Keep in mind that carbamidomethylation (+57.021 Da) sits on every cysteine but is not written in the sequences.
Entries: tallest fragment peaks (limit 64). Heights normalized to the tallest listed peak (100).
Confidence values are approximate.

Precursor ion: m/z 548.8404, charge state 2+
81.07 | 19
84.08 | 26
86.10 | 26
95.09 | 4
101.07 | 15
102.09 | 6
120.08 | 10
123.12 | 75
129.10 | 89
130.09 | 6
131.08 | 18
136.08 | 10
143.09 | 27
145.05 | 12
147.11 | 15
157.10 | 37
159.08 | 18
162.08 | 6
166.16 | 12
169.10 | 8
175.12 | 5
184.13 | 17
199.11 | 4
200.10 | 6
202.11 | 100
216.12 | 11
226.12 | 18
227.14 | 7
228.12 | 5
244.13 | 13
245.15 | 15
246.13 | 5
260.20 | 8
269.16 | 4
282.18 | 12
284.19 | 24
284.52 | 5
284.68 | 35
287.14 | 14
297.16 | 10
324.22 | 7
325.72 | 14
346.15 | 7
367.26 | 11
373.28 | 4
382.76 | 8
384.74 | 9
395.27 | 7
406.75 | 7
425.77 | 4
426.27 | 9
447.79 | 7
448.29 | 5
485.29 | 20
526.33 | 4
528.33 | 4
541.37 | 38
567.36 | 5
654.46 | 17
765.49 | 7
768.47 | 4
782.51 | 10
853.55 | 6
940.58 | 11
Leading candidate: GVSAQLPALLK (confidence 99%)
Molecular formula: C50H89N13O14
Precursor mass error: +1.0 ppm
Protein: ZNF598/HEL2 PAH domain-containing protein (Esi_0638_0005, D7G5E7)
Protein positions: 974-984
Species: Ectocarpus siliculosus
Stretches of unproven order: G1-V2, P7-A8
Peaks accounted for: 129.10: a2, 541.37: y5, 157.10: b2, 86.10: Imm-L/I, 84.08: Imm-K-NH3, 226.12: b3-H2O, 654.46: y6, 147.11: y1, 101.07: Imm-Q, 287.14: internal SAQ, 244.13: b3, 282.18: internal LPA, 940.58: y9, 782.51: y7, 297.16: b4-H2O, 260.20: y2, 765.49: y7-NH3, 395.27: internal LPAL, 130.09: y1-NH3, 853.55: y8, 373.28: y3

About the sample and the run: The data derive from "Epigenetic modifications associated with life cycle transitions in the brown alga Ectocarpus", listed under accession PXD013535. Taxonomy: Ectocarpus siliculosus. Histones acid-extracted from isolated nuclei, TCA-precipitated, separated on 14% SDS-PAGE; bands excised and digested with trypsin/LysC (or chymotrypsin, ArgC, elastase); nanoLC-MS/MS on Q Exactive HF-X or TripleTOF 6600, Mascot search. The sample: strain: Ec32; material: histones from isolated nuclei; extract: acid-extracted histones, SDS-PAGE gel band, protease digest. The protease used was trypsin. Mass spectrometer Q Exactive HF-X, fragmentation HCD.